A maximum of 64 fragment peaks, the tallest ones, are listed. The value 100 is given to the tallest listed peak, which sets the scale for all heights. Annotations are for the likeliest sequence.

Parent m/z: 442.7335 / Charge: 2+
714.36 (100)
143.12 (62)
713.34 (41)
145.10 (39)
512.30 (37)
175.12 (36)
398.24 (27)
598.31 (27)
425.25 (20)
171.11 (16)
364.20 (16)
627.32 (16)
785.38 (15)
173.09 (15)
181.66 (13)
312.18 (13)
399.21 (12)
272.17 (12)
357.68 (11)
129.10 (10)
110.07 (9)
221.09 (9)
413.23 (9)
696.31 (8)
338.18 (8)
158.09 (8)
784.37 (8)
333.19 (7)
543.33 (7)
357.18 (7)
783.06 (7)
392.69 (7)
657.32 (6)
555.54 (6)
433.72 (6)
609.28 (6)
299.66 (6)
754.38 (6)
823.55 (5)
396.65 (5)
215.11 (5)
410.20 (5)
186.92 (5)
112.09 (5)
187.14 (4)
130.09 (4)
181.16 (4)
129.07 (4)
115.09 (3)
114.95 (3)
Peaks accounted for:
175.12: y1
312.18: y2
399.21: y3
512.30: y4
627.32: y5
714.36: y6
357.68: y6++
171.11: b2
158.09: y1-NH3
143.12: a2
338.18: internal LSH
110.07: H immonium
112.09: R-NH3 immonium
Peptide call: AVSDLSHR [high]
Mods: none | Chemical formula: C36H61N13O13 | Calculated mass: 883.4512 Da | Precursor error: +1.4 ppm | Share of listed intensity explained: 46% | Backbone bonds with an ion: 6 of 7 | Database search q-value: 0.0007 | Protein: Uncharacterized HTH-type transcriptional regulator Rv3095 (Rv3095, P9WMG3) | Location: 2-9 | Organism: Mycobacterium tuberculosis | Stretches of unproven order: A1-V2

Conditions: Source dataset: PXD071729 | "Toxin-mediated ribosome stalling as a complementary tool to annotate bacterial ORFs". The sample originates from Mycobacterium tuberculosis H37Rv. Protease used: trypsin. The data come from Orbitrap Eclipse.